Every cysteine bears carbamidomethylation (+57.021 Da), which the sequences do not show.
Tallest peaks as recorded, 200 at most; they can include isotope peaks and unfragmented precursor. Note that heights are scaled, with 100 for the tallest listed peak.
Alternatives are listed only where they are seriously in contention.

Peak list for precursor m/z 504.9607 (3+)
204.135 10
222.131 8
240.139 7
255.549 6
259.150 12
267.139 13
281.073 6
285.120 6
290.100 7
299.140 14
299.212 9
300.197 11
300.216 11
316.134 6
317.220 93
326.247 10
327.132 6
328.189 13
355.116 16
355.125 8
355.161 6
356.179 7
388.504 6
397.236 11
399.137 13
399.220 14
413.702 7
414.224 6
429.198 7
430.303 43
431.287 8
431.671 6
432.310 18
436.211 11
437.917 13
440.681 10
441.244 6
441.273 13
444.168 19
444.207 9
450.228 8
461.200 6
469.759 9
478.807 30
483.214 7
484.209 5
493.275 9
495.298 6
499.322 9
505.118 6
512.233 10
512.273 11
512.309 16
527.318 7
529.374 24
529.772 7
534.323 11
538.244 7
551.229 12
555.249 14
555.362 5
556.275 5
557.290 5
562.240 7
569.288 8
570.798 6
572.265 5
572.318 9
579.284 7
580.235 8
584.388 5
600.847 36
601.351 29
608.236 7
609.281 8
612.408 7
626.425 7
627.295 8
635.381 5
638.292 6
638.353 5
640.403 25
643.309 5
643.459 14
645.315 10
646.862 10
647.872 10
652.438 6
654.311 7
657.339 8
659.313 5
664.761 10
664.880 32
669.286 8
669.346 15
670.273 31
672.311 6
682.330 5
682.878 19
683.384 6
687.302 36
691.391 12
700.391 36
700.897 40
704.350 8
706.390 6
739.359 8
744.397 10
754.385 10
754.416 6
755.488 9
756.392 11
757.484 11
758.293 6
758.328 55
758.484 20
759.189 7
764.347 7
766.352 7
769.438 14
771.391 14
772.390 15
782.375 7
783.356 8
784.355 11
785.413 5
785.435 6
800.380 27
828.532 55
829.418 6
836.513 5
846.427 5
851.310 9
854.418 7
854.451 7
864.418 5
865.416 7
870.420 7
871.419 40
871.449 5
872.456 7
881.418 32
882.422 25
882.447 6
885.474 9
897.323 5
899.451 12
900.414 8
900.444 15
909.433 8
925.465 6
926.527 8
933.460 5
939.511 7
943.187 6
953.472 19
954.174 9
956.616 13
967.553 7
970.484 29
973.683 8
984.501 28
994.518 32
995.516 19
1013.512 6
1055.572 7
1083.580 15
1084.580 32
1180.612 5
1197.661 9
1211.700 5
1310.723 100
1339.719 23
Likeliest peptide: LAQDEKADLVILGK
Confidence: 99%
Calculated monoisotopic mass: 1511.8559 Da | Bonds covered: 11 of 13 | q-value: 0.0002 | Order not fixed by the main ion series: D4-E5, G13-K14
Interpreted peaks: 204.135 -> y2, 300.197 -> y3-NH3, 317.220 -> y3, 326.247 -> LVI internal, 328.189 -> DLV internal, 430.303 -> y4, 436.211 -> b8²⁺, 441.273 -> DLVI internal, 444.207 -> DEKA internal, 478.807 -> y9²⁺, 529.374 -> y5, 534.323 -> y10-H2O²⁺, 600.847 -> y11²⁺, 601.351 -> y11²⁺ isotope, 646.862 -> b12-NH3²⁺, 664.880 -> y12²⁺, 691.391 -> y13-H2O²⁺, 700.391 -> y13²⁺, 700.897 -> y13²⁺ isotope, 739.359 -> b7-NH3, 756.392 -> b7, 757.484 -> y7, 828.532 -> y8, 871.419 -> b8, 956.616 -> y9, 984.501 -> b9, 1055.572 -> a10, 1083.580 -> b10, 1310.723 -> y12-H2O

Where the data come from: Proteolytic enzyme: trypsin. Acquisition was done on timsTOF Pro.